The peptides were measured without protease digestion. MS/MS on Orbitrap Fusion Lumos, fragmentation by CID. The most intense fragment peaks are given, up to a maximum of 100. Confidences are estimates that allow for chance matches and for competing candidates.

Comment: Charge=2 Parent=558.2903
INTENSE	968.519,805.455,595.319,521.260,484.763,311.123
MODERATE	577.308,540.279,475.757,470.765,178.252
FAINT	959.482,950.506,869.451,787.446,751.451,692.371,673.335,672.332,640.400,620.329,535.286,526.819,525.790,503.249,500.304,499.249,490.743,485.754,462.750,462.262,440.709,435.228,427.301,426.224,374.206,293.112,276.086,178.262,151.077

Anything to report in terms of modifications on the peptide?
No modifications to list.

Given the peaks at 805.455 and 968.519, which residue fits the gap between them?
A residue mass of 163.063, that of tyrosine (Y), matches the observed gap of 163.064.

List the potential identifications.
GVTHTVPIYE, probability 99%

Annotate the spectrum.
293.112	y2-18
311.123	y2
374.206	internal-PIY
475.757	b9-18^2
484.763	b9^2
503.249	y4-18
521.260	y4
577.308	b6-18
595.319	b6
620.329	y5
692.371	b7
787.446	b8-18
805.455	b8
950.506	b9-18
959.482	y8
968.519	b9

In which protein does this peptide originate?
Actin, cytoplasmic 2 (ACTG1, P63261), residues 158 to 167 (not unique: other genes encoding it, 3).